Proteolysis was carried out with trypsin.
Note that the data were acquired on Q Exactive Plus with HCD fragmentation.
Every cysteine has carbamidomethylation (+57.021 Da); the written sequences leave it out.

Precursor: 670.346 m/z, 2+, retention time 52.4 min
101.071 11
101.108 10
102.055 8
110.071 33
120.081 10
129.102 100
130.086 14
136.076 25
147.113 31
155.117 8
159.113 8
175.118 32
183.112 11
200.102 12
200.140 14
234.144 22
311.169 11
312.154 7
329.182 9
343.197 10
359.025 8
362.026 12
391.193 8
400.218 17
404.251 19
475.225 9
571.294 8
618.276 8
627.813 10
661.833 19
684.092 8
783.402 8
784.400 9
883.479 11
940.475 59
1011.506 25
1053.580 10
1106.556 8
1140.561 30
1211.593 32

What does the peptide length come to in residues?
The peptide is 12 residues long.

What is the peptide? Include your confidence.
KAEAPFYEGLSK (99%)

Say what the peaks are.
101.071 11 ?
101.108 10 a1
102.055 8 immonium E
110.071 33 ?
120.081 10 immonium F
129.102 100 y1-18
130.086 14 y1-17
136.076 25 immonium Y
147.113 31 y1
155.117 8 ?
159.113 8 ?
175.118 32 ?
183.112 11 b2-17
200.102 12 ?
200.140 14 b2
234.144 22 y2
311.169 11 b3-18
312.154 7 b3-17
329.182 9 b3
343.197 10 ?
359.025 8 ?
362.026 12 ?
391.193 8 ?
400.218 17 b4
404.251 19 y4
475.225 9 ?
571.294 8 ?
618.276 8 ?
627.813 10 ?
661.833 19 prec-17^2
684.092 8 ?
783.402 8 ?
784.400 9 ?
883.479 11 ?
940.475 59 y8
1011.506 25 y9
1053.580 10 ?
1106.556 8 b10
1140.561 30 y10
1211.593 32 y11

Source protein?
indole-3-pyruvate monooxygenase (Mp_6g01420, A0AAF6BME2), residues 429 to 440.